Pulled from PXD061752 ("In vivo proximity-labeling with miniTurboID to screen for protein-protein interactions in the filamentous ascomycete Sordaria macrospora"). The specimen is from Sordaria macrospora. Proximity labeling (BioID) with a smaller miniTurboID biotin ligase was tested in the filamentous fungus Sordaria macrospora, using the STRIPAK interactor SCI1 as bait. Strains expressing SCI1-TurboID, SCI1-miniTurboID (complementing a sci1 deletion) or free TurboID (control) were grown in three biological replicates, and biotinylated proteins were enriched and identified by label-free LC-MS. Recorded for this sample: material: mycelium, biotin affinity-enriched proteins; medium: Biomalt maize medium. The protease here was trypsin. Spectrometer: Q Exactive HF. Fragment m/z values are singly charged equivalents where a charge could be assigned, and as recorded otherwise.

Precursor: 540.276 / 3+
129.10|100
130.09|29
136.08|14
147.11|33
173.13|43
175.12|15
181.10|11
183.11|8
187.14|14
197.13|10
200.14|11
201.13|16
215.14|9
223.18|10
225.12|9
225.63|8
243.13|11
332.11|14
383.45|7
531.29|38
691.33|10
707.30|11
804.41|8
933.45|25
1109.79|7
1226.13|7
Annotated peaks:
mz,ion
175.12,y1
531.29,y5
691.33,y6
804.41,y7
933.45,y8
201.13,b2
183.11,b2-18
173.13,a2
332.11,internal-SED
Peptide call: ISEDLKELC[+57.0215]PTGTR
Confidence in the match: 90%
Lower-ranked matches: n/a
Modifications: carbamidomethylation on C9; Formula: C67H115N19O25S; From protein: Phosphoketolase (SMACR_06396, A0A8S8ZI62); Location: 362-375